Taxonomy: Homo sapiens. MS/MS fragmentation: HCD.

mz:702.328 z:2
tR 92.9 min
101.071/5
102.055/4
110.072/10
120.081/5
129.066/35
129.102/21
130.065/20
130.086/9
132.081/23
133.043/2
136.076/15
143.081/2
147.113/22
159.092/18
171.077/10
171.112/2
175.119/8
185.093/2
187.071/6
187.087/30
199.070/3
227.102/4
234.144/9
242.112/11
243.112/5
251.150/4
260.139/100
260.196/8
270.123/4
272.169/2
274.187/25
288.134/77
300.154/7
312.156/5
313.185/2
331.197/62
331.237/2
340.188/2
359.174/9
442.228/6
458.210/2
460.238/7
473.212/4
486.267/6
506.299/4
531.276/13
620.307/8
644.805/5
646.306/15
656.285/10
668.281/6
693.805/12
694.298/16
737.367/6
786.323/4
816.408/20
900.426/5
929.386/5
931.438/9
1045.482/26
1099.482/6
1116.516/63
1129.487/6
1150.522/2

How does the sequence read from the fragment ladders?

The precursor m/z of 702.328 at charge 2+ translates to a neutral mass of 1402.641 Da.

Stepping through the y ions from the C-terminus, beginning from water plus a proton (19.018):
y1 147.113: +128.095 = K
y2 234.144: +87.031 = S
y3 331.197: +97.053 = P
y4 460.238: +129.041 = E
y5 531.276: +71.038 = A
y6 646.306: +115.030 = D
y8 816.408: +170.102 = possibly A + V, or G + L/I (order not shown)
y9 931.438: +115.030 = D
y10 1045.482: +114.044 = N
y11 1116.516: +71.034 = A
From the final y ion to the whole peptide (MH+): 287.13 = possibly M + R, or T + W (order not shown)

For the b series, read from the N-terminus and start from a proton (1.007):
b2 288.134: +287.127 = possibly M + R, or T + W (order not shown)
b3 359.174: +71.040 = A
b4 473.212: +114.038 = N

These singly charged ions give only part of the sequence: [287.127]AND[170.102]DAEPSK.

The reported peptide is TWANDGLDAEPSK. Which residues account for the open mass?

287.127 = TW (calculated 287.127)
170.102 = GL (calculated 170.106)
Calculated mass 1402.636 Da; observed 1402.641 Da.

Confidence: 99%
What each peak is: E immonium at 102.055 | y1-18 at 129.102 | y1-17 at 130.086 | y1 at 147.113 | W immonium at 159.092 | int GL at 171.112 | int PS at 185.093 | int DA at 187.071 | int EP at 227.102 | y2 at 234.144 | a2 at 260.139 | b2-18 at 270.123 | b2 at 288.134 | int LDA at 300.154 | y3-18 at 313.185 | y3 at 331.197 | b3 at 359.174 | y4-18 at 442.228 | y4 at 460.238 | b4 at 473.212 | y5 at 531.276 | y6 at 646.306 | parent-17^2 at 693.805 | y8 at 816.408 | y9 at 931.438 | y10 at 1045.482 | y11-17 at 1099.482 | y11 at 1116.516